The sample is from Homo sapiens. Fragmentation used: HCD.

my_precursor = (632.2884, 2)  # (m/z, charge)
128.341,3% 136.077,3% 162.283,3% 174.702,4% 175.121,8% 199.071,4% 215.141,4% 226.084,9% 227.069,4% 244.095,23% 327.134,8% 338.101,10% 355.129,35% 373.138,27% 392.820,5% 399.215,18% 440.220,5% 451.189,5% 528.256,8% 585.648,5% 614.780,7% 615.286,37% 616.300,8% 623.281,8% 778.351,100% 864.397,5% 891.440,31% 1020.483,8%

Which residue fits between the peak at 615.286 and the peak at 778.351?
A gap of 163.065 fits tyrosine (Y), residue mass 163.063.

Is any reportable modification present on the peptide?
No modifications to list.

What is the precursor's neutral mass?
Neutral mass = 2 × (m/z − 1.00728) = 1262.562 Da.

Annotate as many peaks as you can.
778.351 -> y6; 615.286 -> y5; 355.129 -> b3-H2O; 891.440 -> y7; 373.138 -> b3; 244.095 -> b2; 399.215 -> y3; 226.084 -> b2-H2O; 1020.483 -> y8; 175.121 -> y1; 528.256 -> y4; 623.281 -> precursor-H2O++; 227.069 -> b2-NH3; 136.077 -> immonium Y

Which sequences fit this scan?
ENEIYSESHR [99%]

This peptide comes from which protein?
RCC1-like G exchanging factor-like protein (RCC1L, Q96I51), residues 212 to 221.

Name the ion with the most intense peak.
The m/z 778.351 peak is y6, meaning the last 6 residues (YSESHR), charge 1+.

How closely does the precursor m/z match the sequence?
Referenced to the computed m/z of 632.2836, the error is +7.5 ppm.

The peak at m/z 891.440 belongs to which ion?
m/z 891.440 corresponds to y7, i.e. the last 7 residues (IYSESHR), charge 1+.